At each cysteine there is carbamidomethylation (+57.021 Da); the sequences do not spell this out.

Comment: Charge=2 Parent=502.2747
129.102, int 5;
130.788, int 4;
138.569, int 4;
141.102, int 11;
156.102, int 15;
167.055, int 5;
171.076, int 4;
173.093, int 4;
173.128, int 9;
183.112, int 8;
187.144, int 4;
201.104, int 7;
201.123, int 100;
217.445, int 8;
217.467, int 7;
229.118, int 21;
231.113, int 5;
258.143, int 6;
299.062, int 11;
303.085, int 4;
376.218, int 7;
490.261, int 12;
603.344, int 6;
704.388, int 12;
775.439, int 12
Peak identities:
* 376.218 = y3
* 490.261 = y4
* 603.344 = y5
* 704.388 = y6
* 229.118 = b2
* 129.102 = y1-H2O
* 258.143 = y2-NH3
* 201.123 = a2
* 173.093 = int AT
Suggested sequence: DIATINTQK
Estimated probability: 0.99
PTMs: none
Chemical formula: C42H74N12O16
Calculated monoisotopic mass: 1002.5346 Da
Error: +0.3 ppm
Explained intensity: 60%
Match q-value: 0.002
Species: Aspergillus fumigatus
Cleavage: one end was not made by the enzyme

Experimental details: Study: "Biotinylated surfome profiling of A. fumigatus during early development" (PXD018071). The sample originates from Aspergillus fumigatus CEA10. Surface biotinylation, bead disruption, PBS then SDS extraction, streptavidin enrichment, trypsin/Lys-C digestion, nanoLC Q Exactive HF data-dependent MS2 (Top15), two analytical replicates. Sample conditions: strain: CEA10; extract: SDS buffer extract. Enzymatic digestion was performed using trypsin. Measured on Q Exactive HF.